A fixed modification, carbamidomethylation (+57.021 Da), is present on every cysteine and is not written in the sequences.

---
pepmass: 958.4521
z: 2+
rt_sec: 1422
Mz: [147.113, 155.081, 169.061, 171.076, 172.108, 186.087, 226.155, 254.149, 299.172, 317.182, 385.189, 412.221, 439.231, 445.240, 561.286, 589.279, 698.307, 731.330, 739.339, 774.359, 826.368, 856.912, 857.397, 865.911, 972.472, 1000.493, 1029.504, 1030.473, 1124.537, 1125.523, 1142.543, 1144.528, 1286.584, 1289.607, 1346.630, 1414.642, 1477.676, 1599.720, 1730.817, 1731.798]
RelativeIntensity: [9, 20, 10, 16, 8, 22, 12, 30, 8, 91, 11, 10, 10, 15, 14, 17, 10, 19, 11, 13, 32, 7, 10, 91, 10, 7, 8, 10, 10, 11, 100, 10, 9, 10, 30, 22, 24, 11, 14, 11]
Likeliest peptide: GQPGVMGFP(ox)GP(ox)KGNDGAP(ox)GK (0.75)
Identified fragments: 147.113: y1, 155.081: int PG, 169.061: b2-NH3, 171.076: int P(ox)G, 186.087: b2, 254.149: int PGV, 299.172: y3-H2O, 317.182: y3, 385.189: int PGVM, 412.221: int P(ox)GP(ox)K, 439.231: b5, 445.240: y5, 589.279: int PGVMGF, 731.330: y8, 739.339: y15++, 774.359: b8, 856.912: y18-H2O++, 857.397: y18-NH3++, 865.911: y18++, 972.472: y10, 1029.504: y11, 1124.537: y12-H2O, 1125.523: y12-NH3, 1142.543: y12, 1289.607: y13, 1346.630: y14, 1477.676: y15, 1599.720: b17, 1730.817: y18

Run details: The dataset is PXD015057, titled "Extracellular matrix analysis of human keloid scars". The analysed material came from Homo sapiens. Discovery proteomics comparing the extracellular matrix of keloid dermis with normal scar and normal skin dermis, to describe qualitative matrix differences in pathological scarring. Each tissue was sequentially extracted, and the salt-soluble (NaCl) and integral guanidine-soluble (GuHCl) fractions were analysed separately. The sample: material: dermis (de-epithelialized skin); extract: 4 M guanidine hydrochloride (integral ECM fraction). Enzyme: trypsin. Acquisition was done on Q Exactive.